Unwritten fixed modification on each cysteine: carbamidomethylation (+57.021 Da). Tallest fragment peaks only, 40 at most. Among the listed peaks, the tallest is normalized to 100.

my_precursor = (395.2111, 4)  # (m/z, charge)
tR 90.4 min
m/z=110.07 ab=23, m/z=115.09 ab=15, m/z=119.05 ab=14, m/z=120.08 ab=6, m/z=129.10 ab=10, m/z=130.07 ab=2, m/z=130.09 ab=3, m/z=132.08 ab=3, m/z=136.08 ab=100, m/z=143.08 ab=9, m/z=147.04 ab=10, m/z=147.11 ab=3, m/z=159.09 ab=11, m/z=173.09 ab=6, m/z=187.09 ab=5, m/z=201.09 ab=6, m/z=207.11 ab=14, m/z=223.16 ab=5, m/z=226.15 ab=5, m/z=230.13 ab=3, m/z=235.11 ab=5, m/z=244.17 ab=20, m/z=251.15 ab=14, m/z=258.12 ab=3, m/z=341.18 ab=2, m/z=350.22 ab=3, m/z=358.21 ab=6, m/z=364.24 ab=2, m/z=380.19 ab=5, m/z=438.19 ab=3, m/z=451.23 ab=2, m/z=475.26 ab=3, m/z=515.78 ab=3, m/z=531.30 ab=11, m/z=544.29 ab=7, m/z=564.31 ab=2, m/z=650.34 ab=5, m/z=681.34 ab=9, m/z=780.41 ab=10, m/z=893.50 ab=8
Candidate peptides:
#1 YAAELHLVHWNPK - 0.99
Error: +0.2 ppm | Share of listed intensity explained: 82% | Bond coverage: 9 of 12 | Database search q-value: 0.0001 | Measured neutral mass: 1576.815 Da | Order taken from the database: Y1-A2, A3-L5
Peaks accounted for: 110.07 [H immonium]; 115.09 [internal AA-CO]; 129.10 [y1-H2O]; 130.09 [y1-NH3]; 136.08 [Y immonium]; 143.08 [internal AA]; 147.11 [y1]; 159.09 [W immonium]; 173.09 [internal AE-CO]; 201.09 [internal AE]; 207.11 [a2]; 223.16 [internal LH-CO]; 226.15 [y2-H2O]; 235.11 [b2]; 244.17 [y2]; 251.15 [internal LH]; 341.18 [y5(2+)]; 350.22 [internal HLV]; 358.21 [y3]; 364.24 [internal LHL]; 380.19 [internal ELH]; 438.19 [internal HWN]; 451.23 [internal AELH]; 515.78 [y8(2+)]; 544.29 [y4]; 681.34 [y5]; 780.41 [y6]; 893.50 [y7]

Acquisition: Enzyme: trypsin. For these measurements the instrument was Q Exactive Plus.